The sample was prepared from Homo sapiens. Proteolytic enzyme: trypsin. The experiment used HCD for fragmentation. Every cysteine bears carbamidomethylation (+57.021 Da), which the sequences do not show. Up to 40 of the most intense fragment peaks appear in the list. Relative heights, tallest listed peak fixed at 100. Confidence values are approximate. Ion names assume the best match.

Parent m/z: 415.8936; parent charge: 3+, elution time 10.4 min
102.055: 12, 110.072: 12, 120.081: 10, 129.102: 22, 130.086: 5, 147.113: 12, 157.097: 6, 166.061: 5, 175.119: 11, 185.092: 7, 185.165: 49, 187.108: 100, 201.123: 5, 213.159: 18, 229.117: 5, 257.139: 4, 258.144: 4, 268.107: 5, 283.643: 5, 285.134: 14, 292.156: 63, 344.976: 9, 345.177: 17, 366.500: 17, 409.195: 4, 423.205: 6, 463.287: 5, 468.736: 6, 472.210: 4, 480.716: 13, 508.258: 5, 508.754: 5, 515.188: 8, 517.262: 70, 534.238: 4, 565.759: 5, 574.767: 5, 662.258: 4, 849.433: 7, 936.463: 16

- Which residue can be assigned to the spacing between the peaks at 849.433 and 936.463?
  Spacing 87.030 -> serine (S), residue mass 87.032.

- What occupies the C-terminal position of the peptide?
  K = lysine.

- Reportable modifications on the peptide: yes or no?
  No, there is none to report.

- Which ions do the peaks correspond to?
  y1 +K = 147.113, y4 +STK = 463.287, y7 +EQE = 849.433, y8 +S = 936.463, y8++ = 468.736, y9++ +P = 517.262, y9+++ = 345.177, b2 +VL = 213.159, y1-H2O = 129.102, y1-NH3 = 130.086, y9-H2O++ = 508.258, a2 = 185.165, Imm-E = 102.055, y9-H2O++ 13C = 508.754

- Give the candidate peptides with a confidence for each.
  VLPSEQESTKK (near certain)